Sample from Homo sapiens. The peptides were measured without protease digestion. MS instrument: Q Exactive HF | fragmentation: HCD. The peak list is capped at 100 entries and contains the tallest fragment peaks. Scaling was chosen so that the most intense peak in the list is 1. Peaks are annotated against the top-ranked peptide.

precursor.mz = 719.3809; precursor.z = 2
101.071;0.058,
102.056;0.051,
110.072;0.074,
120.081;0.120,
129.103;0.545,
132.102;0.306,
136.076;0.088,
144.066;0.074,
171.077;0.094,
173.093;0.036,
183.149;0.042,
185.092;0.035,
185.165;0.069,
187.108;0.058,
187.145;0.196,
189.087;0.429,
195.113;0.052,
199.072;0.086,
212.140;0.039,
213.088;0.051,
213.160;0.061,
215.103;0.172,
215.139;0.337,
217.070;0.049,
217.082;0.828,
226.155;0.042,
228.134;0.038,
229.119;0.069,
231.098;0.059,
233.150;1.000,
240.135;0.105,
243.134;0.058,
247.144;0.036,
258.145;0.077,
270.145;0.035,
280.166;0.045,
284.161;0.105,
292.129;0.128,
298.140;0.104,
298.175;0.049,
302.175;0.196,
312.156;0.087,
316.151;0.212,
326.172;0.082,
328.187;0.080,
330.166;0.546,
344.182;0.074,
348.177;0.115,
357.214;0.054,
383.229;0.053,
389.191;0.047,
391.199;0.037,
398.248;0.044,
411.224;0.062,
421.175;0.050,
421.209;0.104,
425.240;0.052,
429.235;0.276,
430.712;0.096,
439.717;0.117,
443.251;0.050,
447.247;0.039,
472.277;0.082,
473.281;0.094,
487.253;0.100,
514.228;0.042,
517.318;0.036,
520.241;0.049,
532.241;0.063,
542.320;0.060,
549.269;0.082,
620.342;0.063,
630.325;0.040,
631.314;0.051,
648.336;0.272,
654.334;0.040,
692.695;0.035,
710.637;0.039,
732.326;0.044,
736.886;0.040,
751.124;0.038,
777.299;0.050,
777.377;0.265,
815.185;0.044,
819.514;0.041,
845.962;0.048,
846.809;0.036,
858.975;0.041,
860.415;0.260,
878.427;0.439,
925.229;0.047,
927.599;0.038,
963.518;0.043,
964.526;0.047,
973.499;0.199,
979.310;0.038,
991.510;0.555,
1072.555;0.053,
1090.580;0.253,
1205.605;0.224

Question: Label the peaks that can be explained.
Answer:
ion	m/z
imm Q	101.071
imm E	102.056
y1	132.102
imm Y	136.076
int(IV-CO)	185.165
int(VD-CO)	187.108
int(DT-CO)	189.087
int(DT-H2O)	199.072
int(ET-H2O)	213.088
int(IV)	213.160
int(VD)	215.103
y2-H2O	215.139
int(DT)	217.082
int(QV)	228.134
int(VE)	229.119
int(ET)	231.098
y2	233.150
b2-H2O	240.135
b2	258.145
int(YQ)	292.129
int(VDT-H2O)	298.140
int(VDT)	316.151
int(ETI-H2O)	326.172
int(IVD)	328.187
y3-H2O	330.166
int(ETI)	344.182
y3	348.177
b6^2	389.191
int(YQV)	391.199
int(EYQ)	421.175
b3	421.209
y4-H2O	429.235
b7-H2O^2	430.712
b7^2	439.717
int(VETI)	443.251
y4	447.247
b8-H2O^2	487.253
int(EYQV)	520.241
b4-NH3	532.241
y5-H2O	542.320
b4	549.269
a5	620.342
b5-H2O	630.325
b5-NH3	631.314
b5	648.336
b6	777.377
b7-H2O	860.415
b7	878.427
a8	963.518
a8 isotope	964.526
b8-H2O	973.499
b8	991.510
b9	1090.580
b10	1205.605

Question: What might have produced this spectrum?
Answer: KEYQVETIVDTL
Confidence in the match: 0.99